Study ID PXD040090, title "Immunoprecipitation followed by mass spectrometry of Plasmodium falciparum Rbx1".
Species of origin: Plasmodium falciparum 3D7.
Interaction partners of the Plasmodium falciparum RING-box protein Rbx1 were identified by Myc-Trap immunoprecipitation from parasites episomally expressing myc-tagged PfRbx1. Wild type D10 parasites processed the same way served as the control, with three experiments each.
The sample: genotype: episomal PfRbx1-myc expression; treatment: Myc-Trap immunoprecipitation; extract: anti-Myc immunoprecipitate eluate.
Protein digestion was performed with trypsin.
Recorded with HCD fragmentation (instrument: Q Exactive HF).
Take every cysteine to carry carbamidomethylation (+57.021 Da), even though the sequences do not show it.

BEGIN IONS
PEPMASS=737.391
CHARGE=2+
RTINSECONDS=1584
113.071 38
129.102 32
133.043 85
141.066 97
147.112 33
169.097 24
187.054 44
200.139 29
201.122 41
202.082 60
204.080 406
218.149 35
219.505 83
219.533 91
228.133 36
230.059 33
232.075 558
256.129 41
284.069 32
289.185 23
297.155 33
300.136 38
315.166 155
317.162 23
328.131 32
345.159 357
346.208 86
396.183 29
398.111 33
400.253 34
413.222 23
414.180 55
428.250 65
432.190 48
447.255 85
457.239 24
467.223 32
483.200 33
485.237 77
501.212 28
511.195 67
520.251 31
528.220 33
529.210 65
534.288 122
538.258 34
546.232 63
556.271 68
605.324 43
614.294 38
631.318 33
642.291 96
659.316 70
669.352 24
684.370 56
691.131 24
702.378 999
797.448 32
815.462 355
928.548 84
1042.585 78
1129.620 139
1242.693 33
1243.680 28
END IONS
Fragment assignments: 147.11 is y1, 218.15 is y2, 289.19 is y3, 346.21 is y4, 447.26 is y5, 534.29 is y6, 605.32 is y7, 702.38 is y8, 815.46 is y9, 928.55 is y10, 1042.59 is y11, 1129.62 is y12, 1242.69 is y13, 232.08 is b2, 345.16 is b3, 432.19 is b4, 546.23 is b5, 659.32 is b6, 129.10 is y1-H2O, 200.14 is y2-H2O, 201.12 is y2-NH3, 684.37 is y8-H2O, 797.45 is y9-H2O, 414.18 is b4-H2O, 528.22 is b5-H2O, 529.21 is b5-NH3, 642.29 is b6-NH3, 133.04 is a1, 204.08 is a2, 317.16 is a3, 631.32 is a6, 169.10 is internal PA, 202.08 is internal SN, 228.13 is internal NI, 256.13 is internal PAS, 297.16 is internal LSN-H2O, 315.17 is internal LSN, 428.25 is internal LSNI, 485.24 is internal PASTGA
Peptide call: CALSNIIPASTGAAK
Estimated confidence: 99%
Bond coverage: 13 of 14
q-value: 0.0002
Source protein: Glyceraldehyde-3-phosphate dehydrogenase (PF3D7_1462800, Q8IKK7)
Precursor neutral mass: 1472.767 Da